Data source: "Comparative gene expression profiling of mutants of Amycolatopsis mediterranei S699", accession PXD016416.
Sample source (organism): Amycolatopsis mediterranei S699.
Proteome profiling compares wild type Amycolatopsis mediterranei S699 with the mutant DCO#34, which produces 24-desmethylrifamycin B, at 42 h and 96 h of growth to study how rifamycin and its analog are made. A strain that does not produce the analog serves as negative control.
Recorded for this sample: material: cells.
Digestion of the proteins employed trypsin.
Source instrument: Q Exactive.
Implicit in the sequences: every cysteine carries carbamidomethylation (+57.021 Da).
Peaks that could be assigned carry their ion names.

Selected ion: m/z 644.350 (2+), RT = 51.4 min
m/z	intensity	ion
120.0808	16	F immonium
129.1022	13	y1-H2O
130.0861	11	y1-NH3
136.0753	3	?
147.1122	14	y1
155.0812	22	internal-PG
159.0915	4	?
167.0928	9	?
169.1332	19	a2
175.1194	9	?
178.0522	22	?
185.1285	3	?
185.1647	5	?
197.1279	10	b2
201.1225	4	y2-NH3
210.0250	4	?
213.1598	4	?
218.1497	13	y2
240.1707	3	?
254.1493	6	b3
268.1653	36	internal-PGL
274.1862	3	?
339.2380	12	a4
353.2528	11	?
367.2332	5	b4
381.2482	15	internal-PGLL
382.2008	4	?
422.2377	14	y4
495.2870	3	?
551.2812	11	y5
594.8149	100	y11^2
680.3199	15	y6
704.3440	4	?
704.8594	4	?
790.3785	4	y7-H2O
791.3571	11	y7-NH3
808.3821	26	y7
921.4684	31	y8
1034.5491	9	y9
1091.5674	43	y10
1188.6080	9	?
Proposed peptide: VPGLLQEEGFAK - 99%
Formula: C59H94N14O18; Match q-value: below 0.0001; Protein match: Glucose-6-phosphate 1-dehydrogenase (zwf, A0A9R0U899); Position in protein: 318-329; Protein's organism: Amycolatopsis mediterranei; Measured neutral mass: 1286.685 Da; Stretches of unproven order: G9-F10